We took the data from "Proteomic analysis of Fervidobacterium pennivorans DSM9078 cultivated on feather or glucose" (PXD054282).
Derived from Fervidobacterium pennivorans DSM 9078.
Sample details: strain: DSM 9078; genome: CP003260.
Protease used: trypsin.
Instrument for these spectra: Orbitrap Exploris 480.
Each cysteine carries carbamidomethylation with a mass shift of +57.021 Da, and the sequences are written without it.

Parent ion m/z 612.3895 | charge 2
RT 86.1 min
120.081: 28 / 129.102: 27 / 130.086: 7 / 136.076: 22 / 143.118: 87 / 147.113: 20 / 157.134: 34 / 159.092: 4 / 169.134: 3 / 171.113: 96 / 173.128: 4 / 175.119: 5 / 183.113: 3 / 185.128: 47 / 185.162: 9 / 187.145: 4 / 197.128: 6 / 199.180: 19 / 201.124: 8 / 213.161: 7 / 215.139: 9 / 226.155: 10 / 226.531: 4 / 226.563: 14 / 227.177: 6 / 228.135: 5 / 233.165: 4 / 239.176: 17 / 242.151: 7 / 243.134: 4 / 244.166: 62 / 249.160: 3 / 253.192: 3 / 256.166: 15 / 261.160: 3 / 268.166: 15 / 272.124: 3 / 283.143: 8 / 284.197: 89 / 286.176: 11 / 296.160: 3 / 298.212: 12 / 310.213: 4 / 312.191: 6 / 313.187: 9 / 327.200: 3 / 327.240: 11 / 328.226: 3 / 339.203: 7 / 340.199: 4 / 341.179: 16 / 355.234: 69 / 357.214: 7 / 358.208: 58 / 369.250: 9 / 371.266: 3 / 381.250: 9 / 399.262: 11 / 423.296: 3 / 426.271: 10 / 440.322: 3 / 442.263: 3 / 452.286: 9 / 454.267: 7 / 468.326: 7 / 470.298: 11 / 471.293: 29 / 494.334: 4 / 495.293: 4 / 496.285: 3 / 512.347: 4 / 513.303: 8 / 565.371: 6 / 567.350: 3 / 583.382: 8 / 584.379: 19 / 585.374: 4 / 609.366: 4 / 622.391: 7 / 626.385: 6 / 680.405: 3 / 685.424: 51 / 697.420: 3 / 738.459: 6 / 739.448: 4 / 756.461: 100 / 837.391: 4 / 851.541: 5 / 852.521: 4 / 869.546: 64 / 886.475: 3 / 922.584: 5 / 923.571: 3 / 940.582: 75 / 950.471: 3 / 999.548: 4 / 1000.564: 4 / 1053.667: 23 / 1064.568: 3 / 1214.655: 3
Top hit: AVIAIATLLNPK - 99%
Elemental formula: C57H102N14O15; Error: -0.4 ppm; Protein match: Oligopeptide/dipeptide ABC transporter, ATP-binding protein (Ferpe_0406, H9UAK3); Observed mass: 1222.764 Da; Residues whose order the peaks leave open: A1-V2
Peak assignments: y1 (147.11), y2 (244.17), y3 (358.21), y4 (471.29), y5 (584.38), y6 (685.42), y7 (756.46), y8 (869.55), y9 (940.58), y10 (1053.67), b2 (171.11), b3 (284.20), b4 (355.23), y1-H2O (129.10), y1-NH3 (130.09), y2-H2O (226.16), y3-H2O (340.20), y3-NH3 (341.18), y4-NH3 (454.27), y5-NH3 (567.35), y8-H2O (851.54), y8-NH3 (852.52), y8-H2O 2+ (426.27), b7-H2O (622.39), a2 (143.12), a4 (327.24), IA-CO internal (157.13), IA internal (185.13), TL-CO internal (187.15), TL-H2O internal (197.13), LL-CO internal (199.18), VI internal (213.16), TL internal (215.14), LL internal (227.18), LN internal (228.14), AIA internal (256.17), IAT-H2O internal (268.17), IAT internal (286.18), IAI internal (298.21), TLL-H2O internal (310.21), TLL internal (328.23), AIAT internal (357.21), IAIA internal (369.25), IATL internal (399.26), TLLN internal (442.26)